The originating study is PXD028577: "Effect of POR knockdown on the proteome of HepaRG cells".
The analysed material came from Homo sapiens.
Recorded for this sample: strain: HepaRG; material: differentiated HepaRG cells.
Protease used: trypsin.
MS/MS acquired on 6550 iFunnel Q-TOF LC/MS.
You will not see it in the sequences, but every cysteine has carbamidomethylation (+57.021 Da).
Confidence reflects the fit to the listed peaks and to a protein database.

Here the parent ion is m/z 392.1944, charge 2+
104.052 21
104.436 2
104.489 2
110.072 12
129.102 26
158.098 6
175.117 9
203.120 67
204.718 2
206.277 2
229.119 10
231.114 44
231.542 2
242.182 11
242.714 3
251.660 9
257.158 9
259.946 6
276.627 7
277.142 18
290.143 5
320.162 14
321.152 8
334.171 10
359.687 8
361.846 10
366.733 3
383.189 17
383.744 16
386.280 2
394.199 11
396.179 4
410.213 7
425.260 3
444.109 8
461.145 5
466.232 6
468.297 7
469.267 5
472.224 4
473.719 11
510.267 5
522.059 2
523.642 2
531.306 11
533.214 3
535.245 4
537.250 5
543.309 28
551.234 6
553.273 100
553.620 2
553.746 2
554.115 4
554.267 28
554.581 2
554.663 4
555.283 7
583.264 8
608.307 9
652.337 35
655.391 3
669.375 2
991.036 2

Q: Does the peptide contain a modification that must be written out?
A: No, none.

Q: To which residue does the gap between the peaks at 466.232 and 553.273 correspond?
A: They sit 87.041 apart, and that matches serine (S) (residue mass 87.032).

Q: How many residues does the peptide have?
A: Length: 7 residues.

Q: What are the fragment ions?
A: y1 at 175.117; y4 at 466.232; y5 at 553.273; y5²⁺ at 277.142; y6 at 652.337; b2 at 231.114; y2-NH3 at 321.152; a2 at 203.120; precursor-H2O²⁺ at 383.189; immonium M at 104.052

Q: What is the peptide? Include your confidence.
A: MVSGAYR
Conf.: good
Lower-ranked matches: none

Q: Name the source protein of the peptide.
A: Methylmalonyl-CoA mutase, mitochondrial (MMUT, P22033), residues 582 to 588.

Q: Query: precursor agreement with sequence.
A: The calculated m/z comes out at 392.1945, for an error of -0.3 ppm.

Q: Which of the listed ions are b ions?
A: b2.

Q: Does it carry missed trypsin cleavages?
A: No, none.